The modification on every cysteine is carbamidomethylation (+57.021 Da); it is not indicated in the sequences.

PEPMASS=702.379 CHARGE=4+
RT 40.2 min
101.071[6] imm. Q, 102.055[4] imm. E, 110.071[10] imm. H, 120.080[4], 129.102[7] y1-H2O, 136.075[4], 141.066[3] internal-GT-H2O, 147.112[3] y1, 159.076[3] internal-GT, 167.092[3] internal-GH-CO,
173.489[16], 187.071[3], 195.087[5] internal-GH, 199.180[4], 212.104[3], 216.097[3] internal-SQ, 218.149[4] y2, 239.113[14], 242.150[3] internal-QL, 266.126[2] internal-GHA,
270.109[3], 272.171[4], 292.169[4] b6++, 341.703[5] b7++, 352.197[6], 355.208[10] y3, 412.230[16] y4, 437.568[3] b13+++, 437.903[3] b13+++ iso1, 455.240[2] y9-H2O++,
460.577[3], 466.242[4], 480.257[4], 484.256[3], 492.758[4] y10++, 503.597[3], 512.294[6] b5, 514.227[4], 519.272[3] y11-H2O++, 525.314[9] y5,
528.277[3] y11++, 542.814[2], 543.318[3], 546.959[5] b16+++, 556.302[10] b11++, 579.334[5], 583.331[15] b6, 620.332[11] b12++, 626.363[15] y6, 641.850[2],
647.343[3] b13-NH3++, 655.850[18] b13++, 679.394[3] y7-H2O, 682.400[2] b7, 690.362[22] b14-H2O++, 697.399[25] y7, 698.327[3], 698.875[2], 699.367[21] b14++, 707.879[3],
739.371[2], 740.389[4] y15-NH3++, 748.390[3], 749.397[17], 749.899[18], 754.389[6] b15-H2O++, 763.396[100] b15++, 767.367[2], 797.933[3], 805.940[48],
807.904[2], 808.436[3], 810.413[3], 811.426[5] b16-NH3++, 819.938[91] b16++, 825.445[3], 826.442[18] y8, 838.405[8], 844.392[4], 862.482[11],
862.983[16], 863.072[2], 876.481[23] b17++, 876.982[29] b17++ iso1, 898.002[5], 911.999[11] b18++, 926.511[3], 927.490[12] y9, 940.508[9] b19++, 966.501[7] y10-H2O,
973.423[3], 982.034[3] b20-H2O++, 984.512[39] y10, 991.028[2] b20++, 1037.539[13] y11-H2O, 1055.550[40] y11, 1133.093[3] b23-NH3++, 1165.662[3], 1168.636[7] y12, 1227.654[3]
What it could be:
  RLGGQAVGTRDQASQLLAGTEATLGHAK | 99%
Mods: none; Monoisotopic mass: 2805.4846 Da; Intensity explained: 72%; Bond coverage: 20 of 27; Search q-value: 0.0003; Protein match: Laminin subunit alpha-5 (LAMA5, O15230); Residues: 2249-2276; Taxon: Homo sapiens; Measured neutral mass: 2805.487 Da; Stretches of unproven order: R1-Q5, G8-D11

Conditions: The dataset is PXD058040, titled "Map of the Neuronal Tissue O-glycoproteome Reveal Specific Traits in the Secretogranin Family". The sample comes from Homo sapiens. The sample: strain: SH-SY5Y; material: conditioned culture medium (secretome); genotype: wild type; medium: serum-free RPMI. The peptides come from proteins digested with trypsin. MS/MS on Orbitrap Fusion, fragmentation by HCD.